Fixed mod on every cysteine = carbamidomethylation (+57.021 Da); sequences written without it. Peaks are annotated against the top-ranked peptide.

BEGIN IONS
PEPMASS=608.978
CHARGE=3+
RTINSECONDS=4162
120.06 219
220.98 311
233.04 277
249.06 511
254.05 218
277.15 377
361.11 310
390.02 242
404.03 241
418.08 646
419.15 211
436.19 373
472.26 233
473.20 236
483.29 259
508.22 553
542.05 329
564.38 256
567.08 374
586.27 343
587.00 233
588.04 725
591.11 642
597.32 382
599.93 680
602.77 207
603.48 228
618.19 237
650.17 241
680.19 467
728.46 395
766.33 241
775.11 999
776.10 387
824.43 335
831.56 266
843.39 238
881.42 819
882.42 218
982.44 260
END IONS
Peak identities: 361.11 = y3+ +SVR; 508.22 = y4+ +F; 680.19 = y6+ +AT; 824.43 = y8+ +GS; 881.42 = y9+ +G; 982.44 = y10+ +T; 775.11 = y15++; 277.15 = b2+ +M[Oxidation]E; 473.20 = b4+ +PV; 843.39 = b7+ +KEL; 564.38 = b11-H2O++; 599.93 = b12-H2O++; 650.17 = b13-H2O++; 249.06 = a2+; 766.33 = y15-NH3++ or y15-H2O++; 120.06 = immonium F; 882.42 = y9+ isotope
Candidate: M[Oxidation]EPVKELTGGSATFSVR
Posterior probability: 0.99
Other contenders: none
PTMs: oxidation on M1
Molecular formula: C78H129N21O27S
Calculated mass: 1823.9087 Da
Share of listed intensity explained: 47%
Bonds covered: 8 of 16
From protein: Bromodomain-containing protein 1 (Brd1, G5E8P1)
Residues: 364-380
Species: Mus musculus
Residues the ladder does not order: M1-E2, P3-V4, K5-L7, G10-S11, A12-T13, S15-R17

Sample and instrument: Species: Mus musculus. Sample conditions: strain: E14 embryonic stem cells; material: nuclear extract; genotype: endogenous N-terminal FLAG-HA-tagged Kat6b; treatment: FLAG affinity purification, bait KAT6B; extract: anti-FLAG pull-down eluate, in-gel trypsin digest. Proteolytic enzyme: trypsin. Acquisition details: instrument Orbitrap Fusion Lumos, fragmentation HCD. Expect fragment mass errors of up to 0.5 m/z.